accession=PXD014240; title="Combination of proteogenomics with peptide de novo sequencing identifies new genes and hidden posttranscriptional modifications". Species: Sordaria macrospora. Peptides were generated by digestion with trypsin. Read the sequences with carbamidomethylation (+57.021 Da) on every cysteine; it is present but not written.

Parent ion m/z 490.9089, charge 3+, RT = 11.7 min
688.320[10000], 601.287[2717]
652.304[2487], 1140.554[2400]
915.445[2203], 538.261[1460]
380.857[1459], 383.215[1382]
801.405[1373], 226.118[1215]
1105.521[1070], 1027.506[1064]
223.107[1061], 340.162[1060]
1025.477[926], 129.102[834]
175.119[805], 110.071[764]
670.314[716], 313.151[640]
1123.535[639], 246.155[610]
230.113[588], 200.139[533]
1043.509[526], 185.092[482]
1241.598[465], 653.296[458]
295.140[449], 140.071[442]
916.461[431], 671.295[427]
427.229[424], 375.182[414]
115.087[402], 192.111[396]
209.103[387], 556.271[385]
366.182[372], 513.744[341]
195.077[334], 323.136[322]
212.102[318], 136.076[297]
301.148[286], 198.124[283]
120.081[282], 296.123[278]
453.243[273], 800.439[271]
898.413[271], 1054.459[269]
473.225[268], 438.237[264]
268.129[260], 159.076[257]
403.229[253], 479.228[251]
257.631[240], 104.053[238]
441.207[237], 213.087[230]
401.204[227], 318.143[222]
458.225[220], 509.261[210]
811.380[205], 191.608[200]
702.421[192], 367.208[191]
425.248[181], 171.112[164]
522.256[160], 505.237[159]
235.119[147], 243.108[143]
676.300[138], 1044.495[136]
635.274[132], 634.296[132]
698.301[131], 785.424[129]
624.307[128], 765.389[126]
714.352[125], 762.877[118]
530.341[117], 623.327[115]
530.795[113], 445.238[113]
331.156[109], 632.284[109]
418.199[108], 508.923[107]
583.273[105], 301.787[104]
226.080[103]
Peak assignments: y1 +R 175.119, y2 +A 246.155, y3 +H 383.215, y3++ 192.111, y4++ +M 257.631, y5 +S 601.287, y5++ 301.148, y6 +S 688.320, y7 +I 801.405, y7++ 401.204, y8 +N 915.445, y8++ 458.225, y9 +Q 1043.509, y9++ 522.256, y10 +P 1140.554, y10+++ 380.857, y11 +T 1241.598, b2 +QT 230.113, b5 +TPQ 556.271, b6 +N 670.314, y5-H2O 583.273, y6-NH3 671.295, y8-NH3 898.413, y9-NH3++ 513.744, y10-NH3 1123.535, b2-H2O 212.102, b2-NH3 213.087, b3-H2O 313.151, b5-H2O 538.261, b6-H2O 652.304, b6-NH3 653.296, b7-H2O 765.389, int PQ-CO 198.124, int HA 209.103, int PQ 226.118, int QN 243.108, int PQN 340.162, int TPQN 441.207, int PQNI 453.243, M immonium 104.053, H immonium 110.071
Peptide call: QTTPQNISSMHAR
Conf.: secure, 99%
Precursor mass error: +0.2 ppm
Bonds covered: 11 of 12
From protein: Dol-P-Man:Man(5)GlcNAc(2)-PP-Dol alpha-1,3-mannosyltransferase (SMACR_03603, A0A8S9A2E4)
Protein positions: 137-149
Stretches of unproven order: Q1-T2